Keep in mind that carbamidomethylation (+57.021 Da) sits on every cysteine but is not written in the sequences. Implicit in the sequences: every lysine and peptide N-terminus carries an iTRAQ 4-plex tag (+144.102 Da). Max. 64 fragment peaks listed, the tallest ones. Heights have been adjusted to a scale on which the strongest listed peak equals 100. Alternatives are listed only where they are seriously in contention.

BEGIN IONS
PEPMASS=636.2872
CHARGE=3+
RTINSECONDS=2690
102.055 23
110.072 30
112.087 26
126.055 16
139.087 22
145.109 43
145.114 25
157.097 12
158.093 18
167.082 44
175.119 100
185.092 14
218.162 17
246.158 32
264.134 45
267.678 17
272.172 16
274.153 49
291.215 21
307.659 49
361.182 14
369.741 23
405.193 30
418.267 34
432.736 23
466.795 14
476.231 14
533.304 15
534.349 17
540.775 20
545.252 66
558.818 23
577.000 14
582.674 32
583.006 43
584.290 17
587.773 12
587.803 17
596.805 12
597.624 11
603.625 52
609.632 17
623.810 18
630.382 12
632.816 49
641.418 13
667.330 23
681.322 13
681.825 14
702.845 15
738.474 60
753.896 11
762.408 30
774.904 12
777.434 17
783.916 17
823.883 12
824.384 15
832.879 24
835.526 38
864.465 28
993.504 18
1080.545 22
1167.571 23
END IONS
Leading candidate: EMAS(ph)PSSESNESKR
Conf.: almost certain, 99%
Mods: phosphorylation on S4
Formula: C67[13C]6H124N21[15N]2O32PS
Theoretical neutral mass: 1905.8383 Da
Intensity explained: 51%
Cleavages seen: 11 of 13
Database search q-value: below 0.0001
Organism: Mus musculus
Identified fragments:
102.055 immonium E
112.087 immonium R-NH3
145.109 whole tag
157.097 internal PS-CO
158.093 y1-NH3+
167.082 internal PS-H2O
175.119 y1+
185.092 internal PS
246.158 a1+
267.678 y3++
274.153 b1+
405.193 b2+
432.736 y6++
476.231 b3+
534.349 y3+
540.775 y8++
545.252 b4-H3PO4+
584.290 y9++
603.625 precursor-H3PO4+++
623.810 y10-H2O++
632.816 y10++
667.330 y11-H3PO4++
702.845 y12-H3PO4++
777.434 y5+
864.465 y6+
993.504 y7+
1080.545 y8+
1167.571 y9+

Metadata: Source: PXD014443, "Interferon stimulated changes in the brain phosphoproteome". The biological material was derived from Mus musculus. Recorded for this sample: material: primary astrocytes; extract: singly phosphorylated peptides; fraction: 2. Proteolysis: trypsin. MS used: Q Exactive.